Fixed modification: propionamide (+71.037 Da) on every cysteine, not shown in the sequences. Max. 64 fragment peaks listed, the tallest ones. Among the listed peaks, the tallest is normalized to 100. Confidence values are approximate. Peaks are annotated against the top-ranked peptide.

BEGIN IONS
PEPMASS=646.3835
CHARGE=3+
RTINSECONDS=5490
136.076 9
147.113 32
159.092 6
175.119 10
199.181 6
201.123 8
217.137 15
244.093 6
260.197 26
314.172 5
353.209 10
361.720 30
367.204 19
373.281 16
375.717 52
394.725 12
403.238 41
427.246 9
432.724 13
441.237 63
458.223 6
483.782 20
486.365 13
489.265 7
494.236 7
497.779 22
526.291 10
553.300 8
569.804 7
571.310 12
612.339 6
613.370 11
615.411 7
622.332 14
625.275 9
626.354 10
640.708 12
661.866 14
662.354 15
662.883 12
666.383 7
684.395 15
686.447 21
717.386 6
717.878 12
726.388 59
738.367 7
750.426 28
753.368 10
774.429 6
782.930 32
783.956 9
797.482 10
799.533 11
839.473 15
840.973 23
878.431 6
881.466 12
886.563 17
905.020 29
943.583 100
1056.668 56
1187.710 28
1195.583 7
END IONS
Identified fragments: [(147.113, "y1"), (201.123, "internal SL"), (244.093, "internal DGA"), (260.197, "y2"), (314.172, "internal LAE"), (367.204, "b7-NH3++"), (373.281, "y3"), (375.717, "b7++"), (432.724, "b8-NH3++"), (441.237, "b8++"), (486.365, "y4"), (489.265, "b9-NH3++"), (497.779, "b9++"), (526.291, "b10++"), (569.804, "b11++"), (613.370, "b6"), (615.411, "y5"), (626.354, "b12++"), (640.708, "precursor-NH3+++"), (661.866, "b13++"), (662.883, "y12++"), (686.447, "y6"), (717.386, "b14-H2O++"), (717.878, "b14-NH3++"), (726.388, "b14++"), (750.426, "b7"), (782.930, "b15++"), (799.533, "y7"), (839.473, "b16++"), (840.973, "y16++"), (881.466, "b8"), (886.563, "y8"), (905.020, "y17++"), (943.583, "y9"), (1056.668, "y10"), (1187.710, "y11")]
Shortlist:
* KKDGALHMIGSLAEILLK 0.99
Modified residues: none; Precursor mass error: +5.5 ppm; Bond coverage: 14 of 17; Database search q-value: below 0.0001; Species: Homo sapiens; Residues whose order the peaks leave open: D3-L6

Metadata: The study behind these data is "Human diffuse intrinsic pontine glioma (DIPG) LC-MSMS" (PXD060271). Organism of origin: Homo sapiens. Proteolysis was carried out with trypsin. Fragmentation by HCD; spectra measured on Q Exactive HF.